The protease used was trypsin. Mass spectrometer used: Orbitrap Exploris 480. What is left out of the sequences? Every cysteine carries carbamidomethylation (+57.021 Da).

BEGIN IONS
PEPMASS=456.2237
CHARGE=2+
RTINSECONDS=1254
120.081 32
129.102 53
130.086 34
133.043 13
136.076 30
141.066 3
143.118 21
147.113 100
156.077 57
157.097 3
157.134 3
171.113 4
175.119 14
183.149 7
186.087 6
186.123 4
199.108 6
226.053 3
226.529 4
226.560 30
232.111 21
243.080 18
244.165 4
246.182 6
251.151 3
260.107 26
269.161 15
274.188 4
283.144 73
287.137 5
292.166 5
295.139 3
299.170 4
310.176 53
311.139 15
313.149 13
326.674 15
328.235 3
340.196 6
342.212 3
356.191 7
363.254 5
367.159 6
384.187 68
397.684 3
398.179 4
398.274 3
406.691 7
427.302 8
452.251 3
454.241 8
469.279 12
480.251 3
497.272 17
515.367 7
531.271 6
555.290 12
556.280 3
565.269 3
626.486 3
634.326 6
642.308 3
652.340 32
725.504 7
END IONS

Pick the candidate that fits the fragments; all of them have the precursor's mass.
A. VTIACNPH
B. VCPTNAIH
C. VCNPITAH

VCPTNAIH, candidate B.

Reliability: 99%
Annotation: 133.043 -> imm(C(cam)), 156.077 -> y1, 232.111 -> a2, 251.151 -> y2-H2O, 260.107 -> b2, 269.161 -> y2, 287.137 -> internal TNA, 295.139 -> internal PTN-H2O, 299.170 -> internal NAI, 313.149 -> internal PTN, 326.674 -> y6++, 340.196 -> y3, 384.187 -> internal PTNA, 397.684 -> y7-H2O++, 398.179 -> y7-NH3++, 406.691 -> y7++, 454.241 -> y4, 497.272 -> internal PTNAI, 555.290 -> y5, 634.326 -> y6-H2O, 652.340 -> y6